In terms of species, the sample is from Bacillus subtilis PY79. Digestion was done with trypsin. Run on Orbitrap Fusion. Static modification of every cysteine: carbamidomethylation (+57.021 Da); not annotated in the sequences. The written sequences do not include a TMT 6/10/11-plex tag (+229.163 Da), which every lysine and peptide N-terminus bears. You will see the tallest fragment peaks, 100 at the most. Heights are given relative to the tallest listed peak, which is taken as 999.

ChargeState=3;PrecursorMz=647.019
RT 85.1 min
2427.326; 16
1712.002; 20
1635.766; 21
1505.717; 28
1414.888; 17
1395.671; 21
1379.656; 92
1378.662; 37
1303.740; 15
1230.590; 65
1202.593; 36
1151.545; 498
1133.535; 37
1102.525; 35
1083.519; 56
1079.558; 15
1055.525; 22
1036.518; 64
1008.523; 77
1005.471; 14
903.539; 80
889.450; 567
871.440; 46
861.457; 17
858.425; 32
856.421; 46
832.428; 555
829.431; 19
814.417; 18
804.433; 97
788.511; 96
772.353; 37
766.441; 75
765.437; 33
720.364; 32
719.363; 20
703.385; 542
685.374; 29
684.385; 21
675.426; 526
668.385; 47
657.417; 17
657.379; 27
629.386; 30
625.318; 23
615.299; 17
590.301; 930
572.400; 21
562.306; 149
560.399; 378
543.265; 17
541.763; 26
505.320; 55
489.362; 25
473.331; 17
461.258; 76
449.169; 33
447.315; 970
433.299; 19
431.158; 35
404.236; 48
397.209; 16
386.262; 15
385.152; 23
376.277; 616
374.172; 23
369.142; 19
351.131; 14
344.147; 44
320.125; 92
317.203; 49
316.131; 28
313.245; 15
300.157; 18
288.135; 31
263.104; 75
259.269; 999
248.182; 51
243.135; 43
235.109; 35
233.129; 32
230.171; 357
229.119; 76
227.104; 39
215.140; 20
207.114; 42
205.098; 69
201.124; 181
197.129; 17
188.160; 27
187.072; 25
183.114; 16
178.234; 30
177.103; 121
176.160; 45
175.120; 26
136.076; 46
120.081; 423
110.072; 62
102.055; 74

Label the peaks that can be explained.
376.277 y1; 447.315 y2; 560.399 y3; 675.426 y4; 788.511 y5; 903.539 y6; 317.203 b1; 404.236 b2; 461.258 b3; 590.301 b4; 703.385 b5; 832.428 b6; 889.450 b7; 1036.518 b8; 1151.545 b9; 1379.656 b11; 657.417 y4-H2O; 685.374 b5-H2O; 814.417 b6-H2O; 871.440 b7-H2O; 1133.535 b9-H2O; 562.306 a4; 804.433 a6; 861.457 a7; 1008.523 a8; 177.103 int. GF-CO; 187.072 int. GE; 201.124 int. DI-CO; 205.098 int. GF; 215.140 int. EI-CO; 229.119 int. DI; 235.109 int. FD-CO; 243.135 int. EI; 263.104 int. FD; 300.157 int. GEI; 320.125 int. GFD; 344.147 int. DID; 449.169 int. EGFD; 102.055 immonium E; 120.081 immonium F; 230.171 intact tag

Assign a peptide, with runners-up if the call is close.
* SSGEIEGFDIDIAK: 99%

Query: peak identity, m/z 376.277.
At m/z 376.277: y1, corresponding to the last residue (K), charge 1+.